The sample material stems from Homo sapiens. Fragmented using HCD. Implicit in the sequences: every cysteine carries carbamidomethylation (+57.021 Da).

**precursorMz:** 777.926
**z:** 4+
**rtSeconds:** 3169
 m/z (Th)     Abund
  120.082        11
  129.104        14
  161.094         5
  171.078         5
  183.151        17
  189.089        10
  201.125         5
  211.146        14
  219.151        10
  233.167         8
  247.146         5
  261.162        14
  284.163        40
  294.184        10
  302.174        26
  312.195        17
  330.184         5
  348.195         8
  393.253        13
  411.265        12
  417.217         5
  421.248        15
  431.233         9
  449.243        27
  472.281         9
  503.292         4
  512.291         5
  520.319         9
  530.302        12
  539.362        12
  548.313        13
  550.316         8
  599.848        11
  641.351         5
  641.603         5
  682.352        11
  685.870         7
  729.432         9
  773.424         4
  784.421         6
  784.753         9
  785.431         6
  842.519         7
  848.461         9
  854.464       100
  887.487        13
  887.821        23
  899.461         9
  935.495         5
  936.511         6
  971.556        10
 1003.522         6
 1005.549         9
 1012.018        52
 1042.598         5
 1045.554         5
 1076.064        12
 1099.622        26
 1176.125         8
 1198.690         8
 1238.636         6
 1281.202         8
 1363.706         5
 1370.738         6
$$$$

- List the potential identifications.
  1. TSLFVPLTVKPQGPSADGDVGAELTRPLDK, 0.99

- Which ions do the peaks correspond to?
  120.08 [imm F]; 129.10 [y1-H2O]; 161.09 [a2]; 171.08 [b2-H2O]; 183.15 [internal PL-CO]; 189.09 [b2]; 201.13 [internal SL]; 211.15 [internal PL]; 219.15 [internal FV-CO]; 233.17 [internal LF-CO]; 247.15 [internal FV]; 261.16 [internal LF]; 284.16 [b3-H2O]; 294.18 [internal PLT-H2O]; 302.17 [b3]; 312.20 [internal PLT]; 330.18 [internal SLF-H2O]; 348.20 [internal SLF]; 411.27 [internal VPLT]; 421.25 [a4]; 431.23 [b4-H2O]; 449.24 [b4]; 472.28 [y4]; 520.32 [a5]; 530.30 [b5-H2O]; 539.36 [internal PLTVK]; 548.31 [b5]; 550.32 [y10++]; 599.85 [y11++]; 685.87 [y13++]; 729.43 [y6]; 773.42 [prec-H2O++++]; 784.42 [y23+++]; 784.75 [y23+++ 13C]; 842.52 [y7]; 854.46 [y25+++]; 887.49 [y26+++]; 887.82 [y26+++ 13C]; 899.46 [y18++]; 936.51 [y27+++]; 971.56 [y8]; 1012.02 [y20++]; 1042.60 [y9]; 1076.06 [y21++]; 1099.62 [y10]; 1176.13 [y23++]; 1198.69 [y11]; 1281.20 [y25++]; 1370.74 [y13]

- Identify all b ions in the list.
  b2, b3, b4 and b5.